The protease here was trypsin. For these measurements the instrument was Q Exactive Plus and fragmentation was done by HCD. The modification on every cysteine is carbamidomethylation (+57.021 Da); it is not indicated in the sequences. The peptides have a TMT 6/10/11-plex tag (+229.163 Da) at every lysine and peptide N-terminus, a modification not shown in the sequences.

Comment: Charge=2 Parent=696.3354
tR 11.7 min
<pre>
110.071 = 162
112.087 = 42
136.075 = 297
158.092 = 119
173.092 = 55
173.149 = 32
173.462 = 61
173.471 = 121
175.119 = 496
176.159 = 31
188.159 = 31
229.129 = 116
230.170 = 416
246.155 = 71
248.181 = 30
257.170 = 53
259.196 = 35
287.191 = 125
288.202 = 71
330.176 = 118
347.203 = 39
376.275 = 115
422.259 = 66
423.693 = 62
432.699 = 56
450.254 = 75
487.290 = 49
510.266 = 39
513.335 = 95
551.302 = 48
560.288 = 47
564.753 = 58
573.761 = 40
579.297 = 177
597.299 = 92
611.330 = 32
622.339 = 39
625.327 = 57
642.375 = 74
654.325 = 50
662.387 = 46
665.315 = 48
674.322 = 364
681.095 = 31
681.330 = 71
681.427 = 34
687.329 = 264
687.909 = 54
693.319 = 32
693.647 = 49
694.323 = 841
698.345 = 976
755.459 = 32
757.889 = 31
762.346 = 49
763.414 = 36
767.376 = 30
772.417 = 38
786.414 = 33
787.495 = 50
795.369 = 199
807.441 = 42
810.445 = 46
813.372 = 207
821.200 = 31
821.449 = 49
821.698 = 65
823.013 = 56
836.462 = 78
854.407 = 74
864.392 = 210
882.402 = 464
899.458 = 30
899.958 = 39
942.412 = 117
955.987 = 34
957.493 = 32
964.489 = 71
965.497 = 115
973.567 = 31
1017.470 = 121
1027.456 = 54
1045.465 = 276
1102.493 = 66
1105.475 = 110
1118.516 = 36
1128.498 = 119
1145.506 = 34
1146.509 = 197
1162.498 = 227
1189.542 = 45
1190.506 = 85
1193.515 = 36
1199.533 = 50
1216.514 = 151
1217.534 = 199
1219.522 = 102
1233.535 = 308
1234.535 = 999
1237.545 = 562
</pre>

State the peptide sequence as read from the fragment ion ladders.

The precursor, m/z 696.3354 with charge state 2+, has neutral mass 1390.656 Da.

y series, read from the C-terminus, starting from water plus a proton (19.018):
y1 175.119: +156.101 = R
y2 246.155: +71.036 = A
y3 347.203: +101.048 = T
y4 510.266: +163.063 = Y
y5 597.299: +87.033 = S
y6 698.345: +101.046 = T
y7 813.372: +115.027 = D
y8 942.412: +129.040 = E
y9 1105.475: +163.063 = Y
From the final y ion to the whole peptide (MH+): 286.19 = G with the terminal +229.16

The b series goes from the N-terminus, and its starting value is a proton (1.007):
b1 287.191: +286.184 = G with the terminal +229.16
b2 450.254: +163.063 = Y
b3 579.297: +129.043 = E
b4 694.323: +115.026 = D
b5 795.369: +101.046 = T
b6 882.402: +87.033 = S
b7 1045.465: +163.063 = Y
b8 1146.509: +101.044 = T
Going from the last b ion to the whole peptide (MH+ minus water): 227.14 = possibly A + R, or L/I + N, or Q + V

The match is the peptide GYEDTSYTAR. Its calculated mass is 1390.657 Da.

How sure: 99%
Ions assigned: y1 +R at 175.12 | y2 +A at 246.16 | y3 +T at 347.20 | y4 +Y at 510.27 | y5 +S at 597.30 | y6 +T at 698.35 | y7 +D at 813.37 | y8 +E at 942.41 | y9 +Y at 1105.48 | b1 +G at 287.19 | b2 +Y at 450.25 | b3 +E at 579.30 | b4 +D at 694.32 | b5 +T at 795.37 | b6 +S at 882.40 | b7 +Y at 1045.47 | b8 +T at 1146.51 | y1-NH3 at 158.09 | y2-NH3 at 229.13 | y3-NH3 at 330.18 | b6-H2O at 864.39 | b7-H2O at 1027.46 | b8-H2O at 1128.50 | b9-H2O at 1199.53 | a1 at 259.20 | a2 at 422.26 | a3 at 551.30 | a5 at 767.38 | a6 at 854.41 | a7 at 1017.47 | a8 at 1118.52 | prec-H2O²⁺ at 687.33 | internal TA at 173.09 | immonium R-NH3 at 112.09 | immonium Y at 136.08 | whole tag at 230.17